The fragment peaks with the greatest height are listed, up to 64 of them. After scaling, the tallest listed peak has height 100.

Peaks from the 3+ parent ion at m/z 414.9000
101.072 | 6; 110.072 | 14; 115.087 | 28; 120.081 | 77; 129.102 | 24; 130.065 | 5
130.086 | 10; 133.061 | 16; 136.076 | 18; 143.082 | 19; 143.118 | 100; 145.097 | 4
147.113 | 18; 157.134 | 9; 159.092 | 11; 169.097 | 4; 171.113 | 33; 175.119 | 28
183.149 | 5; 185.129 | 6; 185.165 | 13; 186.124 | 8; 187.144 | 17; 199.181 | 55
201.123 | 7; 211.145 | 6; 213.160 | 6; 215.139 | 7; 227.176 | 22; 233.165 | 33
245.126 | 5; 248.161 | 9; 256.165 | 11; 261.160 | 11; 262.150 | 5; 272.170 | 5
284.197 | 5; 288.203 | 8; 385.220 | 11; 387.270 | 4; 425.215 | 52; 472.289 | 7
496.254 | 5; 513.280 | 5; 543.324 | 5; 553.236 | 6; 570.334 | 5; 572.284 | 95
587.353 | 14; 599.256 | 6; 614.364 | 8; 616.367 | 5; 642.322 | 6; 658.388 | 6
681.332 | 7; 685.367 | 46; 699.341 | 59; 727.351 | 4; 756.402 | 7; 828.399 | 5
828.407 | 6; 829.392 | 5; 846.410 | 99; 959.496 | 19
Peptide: AVILFGEQHTK (0.99)
Elemental formula: C57H91N15O16
Theoretical neutral mass: 1241.6768 Da
Precursor error: +1.1 ppm
Intensity explained: 56%
Bond coverage: 9 of 10
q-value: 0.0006
Precursor neutral mass: 1241.678 Da
Order taken from the database: A1-V2
Marked peaks:
143.118: a2
846.410: y7
120.081: imm(F)
699.341: y6
199.181: internal-IL-CO
233.165: internal-LF-CO
171.113: b2
129.102: y1-H2O
227.176: internal-IL
959.496: y8
147.113: y1
110.072: imm(H)
185.165: internal-VI-CO
261.160: internal-LF
385.220: y3
130.086: y1-NH3
248.161: y2
681.332: y6-H2O
101.072: imm(Q)
642.322: y5
213.160: internal-VI
828.399: y7-H2O
284.197: b3
496.254: y4-NH3
513.280: y4
829.392: y7-NH3

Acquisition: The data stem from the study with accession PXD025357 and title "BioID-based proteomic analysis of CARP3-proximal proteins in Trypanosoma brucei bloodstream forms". Sampled organism(s): Trypanosoma brucei. Recorded for this sample: material: cells; time: bloodstream form. Proteolysis was carried out with trypsin. The measurements were made on Q Exactive. Multiply charged fragments may be listed at their singly charged m/z, since the data were charge-deconvoluted.